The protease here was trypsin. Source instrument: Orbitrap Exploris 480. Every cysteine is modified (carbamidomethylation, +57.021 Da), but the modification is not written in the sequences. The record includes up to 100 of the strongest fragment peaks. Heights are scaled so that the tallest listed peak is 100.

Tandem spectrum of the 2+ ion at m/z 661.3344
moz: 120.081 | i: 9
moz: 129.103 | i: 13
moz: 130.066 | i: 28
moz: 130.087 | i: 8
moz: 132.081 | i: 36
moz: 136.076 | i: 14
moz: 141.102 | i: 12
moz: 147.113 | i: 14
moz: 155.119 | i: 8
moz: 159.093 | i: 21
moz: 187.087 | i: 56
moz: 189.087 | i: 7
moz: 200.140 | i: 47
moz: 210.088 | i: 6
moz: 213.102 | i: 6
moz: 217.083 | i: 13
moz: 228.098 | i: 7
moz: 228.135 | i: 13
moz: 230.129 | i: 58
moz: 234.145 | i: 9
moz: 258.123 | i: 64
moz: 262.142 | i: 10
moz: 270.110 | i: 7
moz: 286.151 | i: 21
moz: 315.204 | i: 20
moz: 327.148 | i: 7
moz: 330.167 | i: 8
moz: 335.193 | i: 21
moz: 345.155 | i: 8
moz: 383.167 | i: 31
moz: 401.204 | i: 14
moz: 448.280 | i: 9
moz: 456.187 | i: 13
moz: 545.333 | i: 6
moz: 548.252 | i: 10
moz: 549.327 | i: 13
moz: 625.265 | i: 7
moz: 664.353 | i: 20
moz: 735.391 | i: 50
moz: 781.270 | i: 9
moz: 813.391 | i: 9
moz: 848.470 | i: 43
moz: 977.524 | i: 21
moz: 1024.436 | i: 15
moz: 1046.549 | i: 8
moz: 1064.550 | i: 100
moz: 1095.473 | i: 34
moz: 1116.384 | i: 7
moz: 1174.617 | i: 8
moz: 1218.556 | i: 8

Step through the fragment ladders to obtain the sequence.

The precursor m/z of 661.3344 at charge 2+ translates to a neutral mass of 1320.654 Da.

In the y series, reading runs from the C-terminus and begins at water plus a proton (19.018):
y1 147.113: +128.095 = K
y2 234.145: +87.032 = S
y3 335.193: +101.048 = T
y4 448.280: +113.087 = L/I
y5 549.327: +101.047 = T
y6 664.353: +115.026 = D
y7 735.391: +71.038 = A
y8 848.470: +113.079 = L/I
y9 977.524: +129.054 = E
y10 1064.550: +87.026 = S
Subtracting the last y ion from MH+: 257.11 = a gap consistent with A + W, or E + Q

The b series goes from the N-terminus, and its starting value is a proton (1.007):
b2 258.123: +257.116 = a gap consistent with A + W, or E + Q
b3 345.155: +87.032 = S

From these steps alone: [gap 257.116]SELADTLTSK. L = Leu or Ile.

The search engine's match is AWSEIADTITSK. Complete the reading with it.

AW accounts for the 257.116 gap (calc. 257.116).
The peptide's calculated mass is 1320.656 Da.

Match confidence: near certain, 99%
Marked peaks: 129.103 (y1-H2O), 130.087 (y1-NH3), 147.113 (y1), 159.093 (imm W), 189.087 (int TS), 217.083 (int SE), 230.129 (a2), 234.145 (y2), 258.123 (b2), 327.148 (b3-H2O), 330.167 (int SEI), 335.193 (y3), 345.155 (b3), 401.204 (int SEIA), 448.280 (y4), 456.187 (b4-H2O), 549.327 (y5), 664.353 (y6), 735.391 (y7), 848.470 (y8), 977.524 (y9), 1046.549 (y10-H2O), 1064.550 (y10)